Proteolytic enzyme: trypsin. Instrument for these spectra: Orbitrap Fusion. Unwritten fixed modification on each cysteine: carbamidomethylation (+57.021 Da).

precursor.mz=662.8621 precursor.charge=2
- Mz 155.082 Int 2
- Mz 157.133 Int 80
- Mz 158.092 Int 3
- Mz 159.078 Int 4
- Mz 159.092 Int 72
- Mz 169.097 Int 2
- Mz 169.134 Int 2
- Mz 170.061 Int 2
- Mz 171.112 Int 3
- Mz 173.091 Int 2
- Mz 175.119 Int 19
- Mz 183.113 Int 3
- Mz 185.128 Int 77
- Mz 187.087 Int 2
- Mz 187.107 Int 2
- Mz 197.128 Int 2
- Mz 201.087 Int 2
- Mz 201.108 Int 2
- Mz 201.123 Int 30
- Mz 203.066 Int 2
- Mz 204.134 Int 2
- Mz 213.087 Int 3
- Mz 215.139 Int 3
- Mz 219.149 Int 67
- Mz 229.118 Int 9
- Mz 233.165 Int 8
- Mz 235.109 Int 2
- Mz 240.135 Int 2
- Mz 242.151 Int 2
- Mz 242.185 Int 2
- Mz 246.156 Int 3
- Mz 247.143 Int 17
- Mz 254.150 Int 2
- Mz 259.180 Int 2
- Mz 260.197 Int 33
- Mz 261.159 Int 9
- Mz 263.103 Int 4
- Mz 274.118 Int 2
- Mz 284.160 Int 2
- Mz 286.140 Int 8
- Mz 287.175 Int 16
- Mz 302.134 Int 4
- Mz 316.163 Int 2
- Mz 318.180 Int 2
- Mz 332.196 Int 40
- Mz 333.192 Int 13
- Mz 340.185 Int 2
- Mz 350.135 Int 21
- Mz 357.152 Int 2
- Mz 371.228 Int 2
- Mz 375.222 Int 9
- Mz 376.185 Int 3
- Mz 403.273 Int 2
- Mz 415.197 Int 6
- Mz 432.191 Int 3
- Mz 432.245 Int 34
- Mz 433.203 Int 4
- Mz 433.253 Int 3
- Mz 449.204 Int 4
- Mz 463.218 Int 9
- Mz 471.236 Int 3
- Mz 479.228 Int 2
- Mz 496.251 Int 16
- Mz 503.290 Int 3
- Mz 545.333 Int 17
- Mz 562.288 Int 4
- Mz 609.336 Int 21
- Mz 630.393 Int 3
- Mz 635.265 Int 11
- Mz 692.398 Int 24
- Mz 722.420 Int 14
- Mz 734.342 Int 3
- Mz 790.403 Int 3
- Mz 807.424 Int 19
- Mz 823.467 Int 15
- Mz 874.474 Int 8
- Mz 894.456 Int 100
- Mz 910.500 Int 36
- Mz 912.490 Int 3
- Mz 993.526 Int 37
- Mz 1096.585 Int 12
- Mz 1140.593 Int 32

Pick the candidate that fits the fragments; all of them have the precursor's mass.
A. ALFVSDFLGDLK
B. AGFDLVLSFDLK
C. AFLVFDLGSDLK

Option A. Looking at matched b and y ions, we get 11 for A, 4 for B and 5 for C.

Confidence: firm, 99%
Fragment assignments:
ion	m/z
a(2)	157.133
internal VS-H2O	169.097
internal LG	171.112
b(2)	185.128
internal VS	187.107
internal SD	203.066
internal FV-CO	219.149
internal LF-CO	233.165
internal DF-CO	235.109
y(2)-H2O	242.185
internal FV	247.143
y(2)	260.197
internal LF	261.159
internal DF	263.103
internal LGD	286.140
internal VSD	302.134
internal FLG	318.180
b(3)	332.196
internal SDF	350.135
y(3)	375.222
internal DFL	376.185
y(4)	432.245
internal FVSD	449.204
internal SDFL	463.218
y(5)	545.333
y(10)-NH3 2+	562.288
y(6)	692.398
y(7)-NH3	790.403
y(7)	807.424
y(8)	894.456
y(9)	993.526
y(10)	1140.593
Looks chimeric with: DLWSTILYGTR [z=2] - y(1) 175.119, b(2) 229.118, b(3) 415.197, y(4) 496.251, y(5) 609.336, y(6) 722.420, y(7) 823.467, y(8) 910.500, y(9) 1096.585